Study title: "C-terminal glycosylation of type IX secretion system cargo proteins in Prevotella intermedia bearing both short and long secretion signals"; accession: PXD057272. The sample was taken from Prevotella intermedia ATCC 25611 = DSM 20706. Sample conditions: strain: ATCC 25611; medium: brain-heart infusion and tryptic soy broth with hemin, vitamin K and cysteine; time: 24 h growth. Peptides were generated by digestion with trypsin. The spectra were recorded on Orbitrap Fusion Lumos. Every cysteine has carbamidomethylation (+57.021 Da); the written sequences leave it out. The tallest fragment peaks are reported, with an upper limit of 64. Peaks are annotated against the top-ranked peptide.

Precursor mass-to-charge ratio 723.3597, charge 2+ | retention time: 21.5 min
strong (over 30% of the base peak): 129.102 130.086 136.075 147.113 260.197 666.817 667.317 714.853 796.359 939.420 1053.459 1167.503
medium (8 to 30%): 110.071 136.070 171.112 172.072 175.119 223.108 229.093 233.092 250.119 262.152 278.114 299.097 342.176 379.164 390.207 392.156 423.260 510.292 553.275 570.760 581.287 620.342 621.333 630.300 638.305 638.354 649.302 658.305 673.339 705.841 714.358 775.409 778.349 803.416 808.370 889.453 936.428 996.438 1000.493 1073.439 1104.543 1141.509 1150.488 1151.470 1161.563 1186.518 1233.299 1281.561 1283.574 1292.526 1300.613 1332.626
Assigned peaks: 110.071 is imm(H) | 129.102 is y1-H2O+ | 130.086 is y1-NH3+ | 136.075 is imm(Y) | 147.113 is y1+ | 171.112 is b2+ | 172.072 is internal-GN | 229.093 is internal-GNG | 260.197 is y2+ | 342.176 is b4+ | 423.260 is y3+ | 510.292 is y4+ | 581.287 is y10++ | 620.342 is y5-H2O+ | 638.305 is y11++ | 638.354 is y5+ | 658.305 is y12-NH3++ | 666.817 is y12++ | 714.358 is prec-H2O++ | 714.853 is prec-NH3++ | 775.409 is y6+ | 808.370 is b8+ | 889.453 is y7+ | 936.428 is b9+ | 1000.493 is y8-NH3+ | 1104.543 is y9+ | 1161.563 is y10+ | 1186.518 is b11+ | 1332.626 is y12+
Candidate: LGNGSQNHQSYLK
Assignment confidence: confident
Elemental formula: C61H96N20O21
Backbone bonds with an ion: 11 of 12
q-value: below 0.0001
Neutral mass: 1444.705 Da
Order not fixed by the main ion series: S5-Q6